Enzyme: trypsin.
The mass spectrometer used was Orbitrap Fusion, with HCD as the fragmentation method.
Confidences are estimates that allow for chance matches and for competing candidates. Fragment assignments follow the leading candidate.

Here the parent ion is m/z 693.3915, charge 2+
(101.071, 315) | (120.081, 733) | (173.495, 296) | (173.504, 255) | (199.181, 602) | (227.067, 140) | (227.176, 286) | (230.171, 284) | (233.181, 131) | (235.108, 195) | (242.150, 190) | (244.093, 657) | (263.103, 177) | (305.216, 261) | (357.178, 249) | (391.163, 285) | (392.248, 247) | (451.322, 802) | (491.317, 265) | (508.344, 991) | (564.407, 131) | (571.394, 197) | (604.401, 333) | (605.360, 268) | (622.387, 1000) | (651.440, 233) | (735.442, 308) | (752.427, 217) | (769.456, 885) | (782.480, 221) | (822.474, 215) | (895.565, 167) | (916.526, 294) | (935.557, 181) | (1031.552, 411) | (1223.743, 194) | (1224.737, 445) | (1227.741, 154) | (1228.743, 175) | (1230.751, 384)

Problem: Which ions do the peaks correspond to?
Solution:
  451.322 y1
  508.344 y2
  622.387 y3
  769.456 y4
  916.526 y5
  1031.552 y6
  227.176 b2
  491.317 y2-NH3
  605.360 y3-NH3
  752.427 y4-NH3
  199.181 a2
  235.108 int DF-CO
  242.150 int LQ
  244.093 int QD
  263.103 int DF
  357.178 int LQD
  391.163 int QDF
  101.071 immonium Q
  120.081 immonium F
  305.216 intact tag

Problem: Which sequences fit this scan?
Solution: LLQDFFNGK(+304.21), 0.99

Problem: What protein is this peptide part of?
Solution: Heat shock cognate 71 kDa protein (Hspa8, P63017), residues 349 to 357; it is shared, with other genes numbering 2.